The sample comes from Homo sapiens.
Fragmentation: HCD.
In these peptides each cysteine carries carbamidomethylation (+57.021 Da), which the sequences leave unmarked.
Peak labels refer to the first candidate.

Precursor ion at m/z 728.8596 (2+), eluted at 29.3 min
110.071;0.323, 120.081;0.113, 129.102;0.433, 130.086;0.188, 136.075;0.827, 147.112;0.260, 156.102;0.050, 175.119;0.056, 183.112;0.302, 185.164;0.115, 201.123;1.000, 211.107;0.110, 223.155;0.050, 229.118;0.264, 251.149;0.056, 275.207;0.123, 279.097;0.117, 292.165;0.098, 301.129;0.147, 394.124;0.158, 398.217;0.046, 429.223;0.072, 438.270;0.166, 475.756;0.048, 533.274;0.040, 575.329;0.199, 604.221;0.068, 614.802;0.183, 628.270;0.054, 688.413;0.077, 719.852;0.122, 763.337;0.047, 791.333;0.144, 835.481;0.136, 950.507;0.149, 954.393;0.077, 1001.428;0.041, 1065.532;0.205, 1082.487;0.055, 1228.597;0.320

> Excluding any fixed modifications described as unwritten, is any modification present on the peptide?
None to report.

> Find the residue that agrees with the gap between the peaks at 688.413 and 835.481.
gap=147.068; residue=phenylalanine (F); residue mass=147.068

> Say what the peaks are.
y1 +K at 147.112 | y2 +K at 275.207 | y3 +Y at 438.270 | y4 +H at 575.329 | y5 +L at 688.413 | y6 +F at 835.481 | y7 +D at 950.507 | y7²⁺ at 475.756 | y8 +D at 1065.532 | y8²⁺ at 533.274 | y9 +Y at 1228.597 | y9²⁺ at 614.802 | b2 +EV at 229.118 | y1-H2O at 129.102 | y1-NH3 at 130.086 | b2-H2O at 211.107 | b5-H2O at 604.221 | b8-H2O at 1001.428 | a2 at 201.123 | precursor-H2O²⁺ at 719.852 | internal LH-CO at 223.155 | internal LH at 251.149 | internal YD at 279.097 | internal YK at 292.165 | internal HY at 301.129 | internal YDD at 394.124 | internal FLH at 398.217 | internal HYK at 429.223 | immonium H at 110.071 | immonium F at 120.081 | immonium Y at 136.075

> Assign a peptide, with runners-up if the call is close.
EVYDDFLHYKK (prob. 99%)

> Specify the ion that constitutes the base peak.
You are looking at a2 at m/z 201.123, which corresponds to the first 2 residues (EV), charge 1+, minus CO.

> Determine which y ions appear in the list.
y1, y2, y3, y4, y5, y6, y7, y8 and y9.

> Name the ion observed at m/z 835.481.
Ion y6 is the peak at m/z 835.481: the last 6 residues (FLHYKK), charge 1+.

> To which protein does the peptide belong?
Dipeptidyl peptidase 1 (CTSC, P53634), residues 375 to 385.